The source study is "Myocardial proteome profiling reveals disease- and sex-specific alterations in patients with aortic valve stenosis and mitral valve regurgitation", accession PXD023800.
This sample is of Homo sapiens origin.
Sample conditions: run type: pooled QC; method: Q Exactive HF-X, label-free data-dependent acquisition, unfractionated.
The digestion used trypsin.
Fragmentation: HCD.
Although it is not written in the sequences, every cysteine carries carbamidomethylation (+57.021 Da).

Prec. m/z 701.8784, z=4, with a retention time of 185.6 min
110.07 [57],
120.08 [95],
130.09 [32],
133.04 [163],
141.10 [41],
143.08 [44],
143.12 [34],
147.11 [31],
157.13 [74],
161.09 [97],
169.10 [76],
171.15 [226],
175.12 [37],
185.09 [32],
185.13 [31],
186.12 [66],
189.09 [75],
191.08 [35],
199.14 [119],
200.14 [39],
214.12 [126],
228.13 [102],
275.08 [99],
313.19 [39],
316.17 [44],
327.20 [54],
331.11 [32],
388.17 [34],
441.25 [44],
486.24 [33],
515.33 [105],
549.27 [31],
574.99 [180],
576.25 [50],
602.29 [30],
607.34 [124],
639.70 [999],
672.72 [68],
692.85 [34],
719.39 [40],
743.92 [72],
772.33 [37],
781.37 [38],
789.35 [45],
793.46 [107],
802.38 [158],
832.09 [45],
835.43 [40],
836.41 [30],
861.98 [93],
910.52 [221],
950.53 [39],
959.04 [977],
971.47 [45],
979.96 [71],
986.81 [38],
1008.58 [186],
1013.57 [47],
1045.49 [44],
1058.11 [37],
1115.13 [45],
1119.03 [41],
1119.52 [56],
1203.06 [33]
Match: TSCNLNVVPPHVEFLRPLTDLQVR
Chance of being right: 0.90
Other candidates: none in contention
Mods: only the fixed ones
Theoretical neutral mass: 2803.4803 Da
Error: +1.5 ppm
Bonds covered: 11 of 23
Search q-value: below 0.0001
From protein: Titin (TTN, Q8WZ42)
Protein positions: 13290-13313
Organism: Homo sapiens
Order not fixed by the main ion series: T1-S2, C3-L5, E13-D20, L21-V23
Identified fragments: immonium H at 110.07, immonium F at 120.08, immonium C(cam) at 133.04, a(2) at 161.09, VV-CO internal at 171.15, y(1) at 175.12, NV-CO internal at 186.12, b(2) at 189.09, VV internal at 199.14, NL-CO internal at 200.14, NV internal at 214.12, NL internal at 228.13, CN internal at 275.08, NVV internal at 313.19, LNV internal at 327.20, b(3)-H2O at 331.11, CNL internal at 388.17, NLNV internal at 441.25, y(4) at 515.33, y(14) 3+ at 574.99, b(5) at 576.25, y(15) 3+ at 607.34, y(16) 3+ at 639.70, y(17) 3+ at 672.72, y(12) 2+ at 743.92, b(7)-NH3 at 772.33, b(7) at 789.35, y(13) 2+ at 793.46, y(14) 2+ at 861.98, y(15) 2+ at 910.52, y(16)-NH3 2+ at 950.53, y(16) 2+ at 959.04, y(17) 2+ at 1008.58, y(18) 2+ at 1058.11, y(19) 2+ at 1115.13